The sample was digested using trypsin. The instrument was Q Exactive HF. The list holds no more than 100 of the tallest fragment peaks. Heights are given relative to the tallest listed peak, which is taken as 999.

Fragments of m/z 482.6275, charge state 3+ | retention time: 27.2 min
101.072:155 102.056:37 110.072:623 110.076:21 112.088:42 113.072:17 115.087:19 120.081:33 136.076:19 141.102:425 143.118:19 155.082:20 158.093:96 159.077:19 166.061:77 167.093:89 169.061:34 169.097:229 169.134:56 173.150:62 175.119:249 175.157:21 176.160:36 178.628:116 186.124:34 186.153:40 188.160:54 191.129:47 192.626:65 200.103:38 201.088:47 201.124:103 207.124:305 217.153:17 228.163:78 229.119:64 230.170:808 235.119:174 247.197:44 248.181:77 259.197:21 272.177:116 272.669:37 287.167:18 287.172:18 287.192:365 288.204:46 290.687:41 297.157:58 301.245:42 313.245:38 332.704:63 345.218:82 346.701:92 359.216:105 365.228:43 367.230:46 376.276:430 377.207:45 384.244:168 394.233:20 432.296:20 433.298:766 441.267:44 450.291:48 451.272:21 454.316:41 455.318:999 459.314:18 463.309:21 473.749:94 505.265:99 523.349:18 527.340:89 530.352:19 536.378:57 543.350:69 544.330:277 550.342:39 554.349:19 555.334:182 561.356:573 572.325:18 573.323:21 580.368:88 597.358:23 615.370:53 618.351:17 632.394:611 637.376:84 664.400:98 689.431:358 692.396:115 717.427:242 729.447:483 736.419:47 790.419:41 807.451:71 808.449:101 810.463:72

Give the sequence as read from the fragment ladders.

For the precursor at m/z 482.6275 in charge state 3+, the neutral mass is 1444.861 Da.

y series, read from the C-terminus, starting from water plus a proton (19.018):
y1 376.276: +357.258 = K(+229.16)
y2 433.298: +57.022 = G
y3 561.356: +128.058 = Q
y4 632.394: +71.038 = A
y5 729.447: +97.053 = P
Mass difference, last y ion to MH+: 716.42 = a gap (residues unknown)

The b series goes from the N-terminus, and its starting value is a proton (1.007):
b1 287.192: +286.185 = G with the terminal +229.16
b2 384.244: +97.052 = P
b4 580.368: +196.124 = perhaps P + V (order unknown)
b5 717.427: +137.059 = H

Result: [+229.1629]-GP[196.124]HPAQGK[+229.1629], incomplete where a mass is shown.

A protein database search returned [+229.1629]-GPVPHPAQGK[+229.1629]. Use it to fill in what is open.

VP accounts for the 196.124 gap (calc. 196.121).
Whole peptide: calculated 1444.856 Da, measured 1444.861.

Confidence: confident, 99%
Annotation: 376.276 -> y1 | 433.298 -> y2 | 217.153 -> y2++ | 561.356 -> y3 | 632.394 -> y4 | 729.447 -> y5 | 365.228 -> y5++ | 287.192 -> b1 | 384.244 -> b2 | 580.368 -> b4 | 717.427 -> b5 | 359.216 -> b5++ | 543.350 -> y3-H2O | 544.330 -> y3-NH3 | 272.669 -> y3-NH3++ | 615.370 -> y4-NH3 | 259.197 -> a1 | 455.318 -> a3 | 689.431 -> a5 | 141.102 -> int(PA-CO) | 169.097 -> int(PA) | 200.103 -> int(AQ) | 207.124 -> int(PH-CO) | 235.119 -> int(PH) | 297.157 -> int(PAQ) | 101.072 -> imm(Q) | 110.072 -> imm(H) | 230.170 -> intact tag